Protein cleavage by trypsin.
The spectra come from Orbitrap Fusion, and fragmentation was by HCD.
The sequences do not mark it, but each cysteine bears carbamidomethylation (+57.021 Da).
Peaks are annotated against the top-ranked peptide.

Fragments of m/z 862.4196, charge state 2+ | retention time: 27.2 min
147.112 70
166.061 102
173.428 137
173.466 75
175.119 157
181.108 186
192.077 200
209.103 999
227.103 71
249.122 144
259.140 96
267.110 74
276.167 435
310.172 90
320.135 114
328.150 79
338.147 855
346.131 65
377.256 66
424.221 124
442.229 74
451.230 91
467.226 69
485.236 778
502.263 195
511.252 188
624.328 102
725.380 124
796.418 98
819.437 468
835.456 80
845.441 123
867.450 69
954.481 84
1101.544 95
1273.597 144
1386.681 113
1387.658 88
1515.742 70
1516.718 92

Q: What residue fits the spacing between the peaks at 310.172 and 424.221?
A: Difference 114.049, in line with asparagine (N) (residue mass 114.043).

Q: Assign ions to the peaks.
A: b2 = 209.103, b3 = 338.147, y4 = 511.252, a2 = 181.108, y12 = 1273.597, y3 = 424.221, y6 = 725.380, b3-H2O = 320.135, y13 = 1386.681, y5 = 624.328, y7 = 796.418, y10 = 1101.544, b4 = 451.230, y2 = 310.172, y9 = 954.481, int. HE = 267.110, y14 = 1515.742, y1 = 147.112, y8 = 867.450

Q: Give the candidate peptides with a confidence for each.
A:
1. AHEIGDFSAATLSNYK (high)